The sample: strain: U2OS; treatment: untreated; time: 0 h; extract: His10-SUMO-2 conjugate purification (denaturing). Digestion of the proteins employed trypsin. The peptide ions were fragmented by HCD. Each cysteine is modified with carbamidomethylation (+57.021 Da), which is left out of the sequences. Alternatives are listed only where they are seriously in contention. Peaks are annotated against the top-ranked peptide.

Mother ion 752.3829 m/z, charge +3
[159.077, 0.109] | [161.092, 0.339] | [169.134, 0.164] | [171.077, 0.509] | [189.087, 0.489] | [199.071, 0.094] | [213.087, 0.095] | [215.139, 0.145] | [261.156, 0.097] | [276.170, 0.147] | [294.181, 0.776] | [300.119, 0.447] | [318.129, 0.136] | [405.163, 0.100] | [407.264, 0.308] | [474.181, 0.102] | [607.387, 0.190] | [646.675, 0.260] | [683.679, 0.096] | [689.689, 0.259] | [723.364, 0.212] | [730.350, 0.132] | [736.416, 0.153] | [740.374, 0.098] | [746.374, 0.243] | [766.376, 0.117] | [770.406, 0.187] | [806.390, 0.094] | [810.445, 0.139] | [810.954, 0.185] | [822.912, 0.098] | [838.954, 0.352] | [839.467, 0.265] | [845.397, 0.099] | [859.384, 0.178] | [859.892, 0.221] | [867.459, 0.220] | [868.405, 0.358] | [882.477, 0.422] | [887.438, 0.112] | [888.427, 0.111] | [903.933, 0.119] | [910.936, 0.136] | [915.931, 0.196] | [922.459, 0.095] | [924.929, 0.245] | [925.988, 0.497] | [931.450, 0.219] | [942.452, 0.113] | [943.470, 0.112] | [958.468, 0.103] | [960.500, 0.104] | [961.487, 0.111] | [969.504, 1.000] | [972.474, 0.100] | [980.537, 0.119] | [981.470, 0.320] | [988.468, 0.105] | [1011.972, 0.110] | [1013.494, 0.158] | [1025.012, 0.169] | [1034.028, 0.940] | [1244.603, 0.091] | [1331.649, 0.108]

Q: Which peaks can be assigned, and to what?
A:
294.181	y2 +FK
407.264	y3 +L
607.387	y5 +SI
736.416	y6 +E
867.459	y7 +M
980.537	y8 +I
810.445	y13 2+
838.954	y14 2+ +G
882.477	y15 2+ +S
925.988	y16 2+ +S
969.504	y17 2+ +S
646.675	y17 3+
1034.028	y18 2+ +E
689.689	y18 3+
723.364	y19 3+ +T
189.087	b2 +ST
318.129	b3 +E
405.163	b4 +S
868.405	b16 2+
924.929	b17 2+ +I
981.470	b18 2+ +L
276.170	y2-H2O
960.500	y17-H2O 2+
1025.012	y18-H2O 2+
171.077	b2-H2O
300.119	b3-H2O
474.181	b5-H2O
859.384	b16-H2O 2+
859.892	b16-NH3 2+
915.931	b17-H2O 2+
972.474	b18-H2O 2+
161.092	a2
746.374	prec-H2O 3+
810.954	y13 2+ 13C

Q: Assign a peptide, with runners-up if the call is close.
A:
1. STESSSGPKREEIMESILFK - 99%